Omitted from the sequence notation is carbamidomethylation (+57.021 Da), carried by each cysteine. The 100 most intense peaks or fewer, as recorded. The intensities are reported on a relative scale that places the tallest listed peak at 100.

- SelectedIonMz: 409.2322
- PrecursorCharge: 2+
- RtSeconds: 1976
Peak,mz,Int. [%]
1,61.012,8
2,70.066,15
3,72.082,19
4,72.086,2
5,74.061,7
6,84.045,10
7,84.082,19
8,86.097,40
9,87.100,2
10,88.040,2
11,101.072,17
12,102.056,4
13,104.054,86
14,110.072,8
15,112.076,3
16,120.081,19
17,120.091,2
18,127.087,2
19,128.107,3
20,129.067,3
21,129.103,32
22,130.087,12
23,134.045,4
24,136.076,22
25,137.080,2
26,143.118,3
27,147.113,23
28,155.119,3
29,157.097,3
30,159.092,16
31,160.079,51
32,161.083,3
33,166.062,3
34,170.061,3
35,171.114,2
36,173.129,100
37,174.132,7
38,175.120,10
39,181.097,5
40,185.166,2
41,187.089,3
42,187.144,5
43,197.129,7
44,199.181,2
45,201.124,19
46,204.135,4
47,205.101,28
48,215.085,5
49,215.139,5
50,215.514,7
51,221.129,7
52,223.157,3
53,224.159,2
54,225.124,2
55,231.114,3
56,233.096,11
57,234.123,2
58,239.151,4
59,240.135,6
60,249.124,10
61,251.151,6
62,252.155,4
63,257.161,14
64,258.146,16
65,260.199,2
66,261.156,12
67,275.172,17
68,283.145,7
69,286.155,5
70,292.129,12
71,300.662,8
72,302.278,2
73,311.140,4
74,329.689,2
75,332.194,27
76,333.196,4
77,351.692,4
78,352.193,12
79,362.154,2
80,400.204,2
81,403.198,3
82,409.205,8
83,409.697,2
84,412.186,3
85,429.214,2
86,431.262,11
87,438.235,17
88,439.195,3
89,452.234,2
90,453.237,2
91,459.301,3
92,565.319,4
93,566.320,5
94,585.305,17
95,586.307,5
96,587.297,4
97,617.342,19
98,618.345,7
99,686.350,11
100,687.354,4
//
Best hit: TVWVAGGK (99%)
Mods: none; Chemical formula: C38H60N10O10; Cleavages seen: 6 of 7; From protein: Uncharacterized protein (Esi_0004_0250, D8LMJ4); Residues: 84-91; Species: Ectocarpus siliculosus; Observed mass: 816.450 Da; Stretches of unproven order: T1-V2
Labelled peaks: 72.082 [imm. V], 74.061 [a1+], 84.082 [imm. K-NH3], 129.103 [y1-H2O+], 130.087 [y1-NH3+], 147.113 [y1+], 159.092 [imm. W], 173.129 [a2+], 174.132 [a2+ isotope], 201.124 [b2+], 204.135 [y2+], 261.156 [y3+], 300.662 [y6-NH3++], 332.194 [y4+], 333.196 [y4+ isotope], 431.262 [y5+], 617.342 [y6+], 618.345 [y6+ isotope]

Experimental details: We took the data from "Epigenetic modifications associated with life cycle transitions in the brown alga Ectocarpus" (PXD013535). Organism: Ectocarpus siliculosus. Conditions of this sample: strain: Ec32; material: histones from isolated nuclei; extract: acid-extracted histones, SDS-PAGE gel band, protease digest. The sample was digested using trypsin. Setup: Q Exactive HF-X, HCD.